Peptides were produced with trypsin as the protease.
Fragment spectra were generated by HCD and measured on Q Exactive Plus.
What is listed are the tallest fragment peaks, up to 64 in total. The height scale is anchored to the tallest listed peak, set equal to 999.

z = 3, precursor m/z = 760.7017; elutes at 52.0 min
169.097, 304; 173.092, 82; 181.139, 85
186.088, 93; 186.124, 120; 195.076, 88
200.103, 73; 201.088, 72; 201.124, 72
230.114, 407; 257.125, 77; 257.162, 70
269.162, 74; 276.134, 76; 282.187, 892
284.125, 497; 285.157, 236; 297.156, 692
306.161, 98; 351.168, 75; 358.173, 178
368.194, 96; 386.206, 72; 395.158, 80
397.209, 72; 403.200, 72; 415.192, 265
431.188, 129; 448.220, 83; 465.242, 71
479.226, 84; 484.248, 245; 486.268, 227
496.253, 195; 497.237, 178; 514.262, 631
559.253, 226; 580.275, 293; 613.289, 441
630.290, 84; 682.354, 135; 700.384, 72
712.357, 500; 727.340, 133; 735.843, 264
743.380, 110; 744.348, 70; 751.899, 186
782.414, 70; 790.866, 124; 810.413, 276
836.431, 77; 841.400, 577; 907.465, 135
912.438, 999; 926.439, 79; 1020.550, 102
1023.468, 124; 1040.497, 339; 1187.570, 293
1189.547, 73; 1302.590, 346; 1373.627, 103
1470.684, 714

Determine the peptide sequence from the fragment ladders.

The precursor at m/z 760.7017 with charge 3+ has a neutral mass of 2279.083 Da.

y ladder from the C-terminus, baseline water + proton = 19.018:
y1 181.139: +162.121 = R(+6.02)
y2 282.187: +101.048 = T
y4 484.248: +202.061 = tentatively A + M, or C + V, or D + S, order unknown
y5 613.289: +129.041 = E
y6 712.357: +99.068 = V
y7 841.400: +129.043 = E
y8 912.438: +71.038 = A
y9 1040.497: +128.059 = Q
y10 1187.570: +147.073 = F
y11 1302.590: +115.020 = D
y12 1373.627: +71.037 = A
y13 1470.684: +97.057 = P
Interval from the last y ion to the full peptide (MH+): 809.41 = a gap, left open

b-ion series, N-terminus onward, starting at 1.007 (a proton):
b2 230.114: +229.107 = tentatively Q + T, order unknown
b3 358.173: +128.059 = Q
b4 415.192: +57.019 = G
b5 514.262: +99.070 = V
b7 682.354: +168.092 = tentatively A + P, order unknown
b8 810.413: +128.059 = Q
b9 907.465: +97.052 = P

These steps get as far as <229.107>QGV<168.092>QPADFQAEVE<202.061>TR[Label:13C(6)], leaving the gaps open.

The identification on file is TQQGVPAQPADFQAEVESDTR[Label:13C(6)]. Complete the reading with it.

TQ weighs 229.106, for the gap of 229.107.
PA weighs 168.090, for the gap of 168.092.
SD weighs 202.059, for the gap of 202.061.
Whole peptide: calculated 2279.076 Da, measured 2279.083.

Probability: 0.99
Fragment annotation: y8+ = 912.438; y2+ = 282.187; y13+ = 1470.684; internal PAQ = 297.156; b5+ = 514.262; y7+ = 841.400; y6+ = 712.357; internal PAD = 284.125; y5+ = 613.289; b2+ = 230.114; y11+ = 1302.590; y9+ = 1040.497; internal PA = 169.097; internal PAQPAD = 580.275; y10+ = 1187.570; b8+ = 810.413; b4+ = 415.192; y13++ = 735.843; y4+ = 484.248; internal QGV = 285.157; a5+ = 486.268; internal PADFQ = 559.253; b5-H2O+ = 496.253; b5-NH3+ = 497.237; b3+ = 358.173; b7+ = 682.354; b9+ = 907.465; y9-NH3+ = 1023.468; y14-H2O++ = 790.866; y12+ = 1373.627; internal AQPA = 368.194; internal QG = 186.088; y1+ = 181.139; internal PADFQA = 630.290; internal AE-CO = 173.092; internal QQ = 257.125; internal FQ = 276.134; internal AQ = 200.103; internal AE = 201.088; a8+ = 782.414